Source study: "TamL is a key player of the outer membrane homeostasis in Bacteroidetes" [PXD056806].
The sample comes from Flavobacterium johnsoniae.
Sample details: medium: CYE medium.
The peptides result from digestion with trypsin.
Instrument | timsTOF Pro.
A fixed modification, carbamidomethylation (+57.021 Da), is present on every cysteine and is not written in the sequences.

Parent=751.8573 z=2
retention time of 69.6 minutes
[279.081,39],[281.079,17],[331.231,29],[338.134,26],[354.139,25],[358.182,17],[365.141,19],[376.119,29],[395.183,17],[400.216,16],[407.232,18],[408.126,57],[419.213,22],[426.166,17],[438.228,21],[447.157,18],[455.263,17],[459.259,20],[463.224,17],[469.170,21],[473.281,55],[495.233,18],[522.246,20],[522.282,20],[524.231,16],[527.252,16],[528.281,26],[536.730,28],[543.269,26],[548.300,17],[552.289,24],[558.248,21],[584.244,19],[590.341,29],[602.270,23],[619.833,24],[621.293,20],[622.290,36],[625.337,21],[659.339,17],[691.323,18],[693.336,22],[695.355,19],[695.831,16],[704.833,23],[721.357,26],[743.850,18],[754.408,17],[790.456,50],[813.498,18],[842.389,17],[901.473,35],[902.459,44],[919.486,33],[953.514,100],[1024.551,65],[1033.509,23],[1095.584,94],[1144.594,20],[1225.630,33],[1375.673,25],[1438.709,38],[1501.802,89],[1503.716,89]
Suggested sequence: M[Oxidation]MEAAYSLMQLAK
Chance of being right: 65%
Not ruled out: MM[Oxidation]EAAYSLMQLAK 35%
The doubt is over which residue is modified.
From protein: Acetyl-coenzyme A carboxylase carboxyl transferase subunit beta (accD, A5FJY2); Position in protein: 168-180; Protein's organism: Flavobacterium johnsoniae
Interpreted peaks for the first candidate: b(2) = 279.081, y(3) = 331.231, b(3) = 408.126, y(10)^2+ = 548.300, y(5) = 590.341, y(7) = 790.456, y(8) = 953.514, y(9) = 1024.551, y(10) = 1095.584